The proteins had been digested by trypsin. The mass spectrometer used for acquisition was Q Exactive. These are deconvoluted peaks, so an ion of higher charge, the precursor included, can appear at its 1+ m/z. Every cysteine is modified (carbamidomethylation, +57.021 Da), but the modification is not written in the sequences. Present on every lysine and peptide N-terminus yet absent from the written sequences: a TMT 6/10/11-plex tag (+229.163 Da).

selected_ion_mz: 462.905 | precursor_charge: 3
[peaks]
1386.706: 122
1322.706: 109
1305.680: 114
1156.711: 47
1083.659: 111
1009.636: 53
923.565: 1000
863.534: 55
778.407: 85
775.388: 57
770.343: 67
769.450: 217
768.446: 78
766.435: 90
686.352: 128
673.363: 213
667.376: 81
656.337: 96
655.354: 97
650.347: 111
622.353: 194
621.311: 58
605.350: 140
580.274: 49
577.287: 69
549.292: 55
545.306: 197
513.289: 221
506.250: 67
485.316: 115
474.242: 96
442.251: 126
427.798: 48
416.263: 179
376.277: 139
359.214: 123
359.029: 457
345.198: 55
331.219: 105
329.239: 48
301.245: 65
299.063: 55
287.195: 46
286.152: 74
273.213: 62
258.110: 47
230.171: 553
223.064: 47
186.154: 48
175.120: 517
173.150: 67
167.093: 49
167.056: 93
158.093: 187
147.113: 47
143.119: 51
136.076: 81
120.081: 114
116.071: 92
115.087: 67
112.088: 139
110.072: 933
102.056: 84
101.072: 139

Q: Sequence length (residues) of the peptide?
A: It contains 10 residues.

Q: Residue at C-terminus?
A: The residue is arginine (R).

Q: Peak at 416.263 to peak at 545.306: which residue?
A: The spacing of 129.043 matches glutamate (E), whose residue mass is 129.043.

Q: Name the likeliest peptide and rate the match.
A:
1. EM(ox)AHQEIGAR	99%

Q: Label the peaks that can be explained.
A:
mz,ion
101.07,immonium Q
102.06,immonium E
110.07,immonium H
112.09,immonium R-17
158.09,y1-17
175.12,y1
230.17,tag ion
286.15,y3-17
331.22,a1
359.21,b1
416.26,y4
442.25,b2-64
506.25,b2
513.29,b3-64
545.31,y5
549.29,a3
577.29,b3
650.35,b4-64
655.35,y6-18
656.34,y6-17
673.36,y6
778.41,b5-64
1386.71,precursor